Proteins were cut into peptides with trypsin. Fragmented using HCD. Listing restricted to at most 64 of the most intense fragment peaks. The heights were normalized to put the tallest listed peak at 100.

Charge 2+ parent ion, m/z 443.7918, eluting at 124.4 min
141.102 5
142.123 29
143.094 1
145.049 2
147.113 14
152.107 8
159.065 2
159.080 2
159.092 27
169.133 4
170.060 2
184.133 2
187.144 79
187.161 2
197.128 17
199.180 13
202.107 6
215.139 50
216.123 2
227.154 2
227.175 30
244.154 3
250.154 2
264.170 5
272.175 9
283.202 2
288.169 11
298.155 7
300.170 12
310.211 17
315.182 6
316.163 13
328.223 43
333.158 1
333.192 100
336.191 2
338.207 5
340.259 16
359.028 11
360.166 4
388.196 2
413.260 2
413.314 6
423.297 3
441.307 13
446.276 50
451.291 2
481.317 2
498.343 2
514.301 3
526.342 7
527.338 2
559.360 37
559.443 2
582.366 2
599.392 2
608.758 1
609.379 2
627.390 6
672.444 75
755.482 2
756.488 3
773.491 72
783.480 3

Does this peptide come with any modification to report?
No, none to report.

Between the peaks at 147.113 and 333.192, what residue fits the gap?
For a gap of 186.079, the match is tryptophan (W), with residue mass 186.079.

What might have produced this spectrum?
1. ITLLLWK	0.99

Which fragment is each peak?
y1 147.113, y2 333.192, y3 446.276, y4 559.360, y5 672.444, y6 773.491, b2 215.139, b3 328.223, b4 441.307, y2-H2O 315.182, y2-NH3 316.163, y6-H2O 755.482, b2-H2O 197.128, b3-H2O 310.211, b4-H2O 423.297, a2 187.144, a4 413.314, int. LL-CO 199.180, int. LL 227.175, int. LW-CO 272.175, int. LW 300.170, int. LLL 340.259, int. LLLW 526.342, Imm-W 159.092

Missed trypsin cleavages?
None.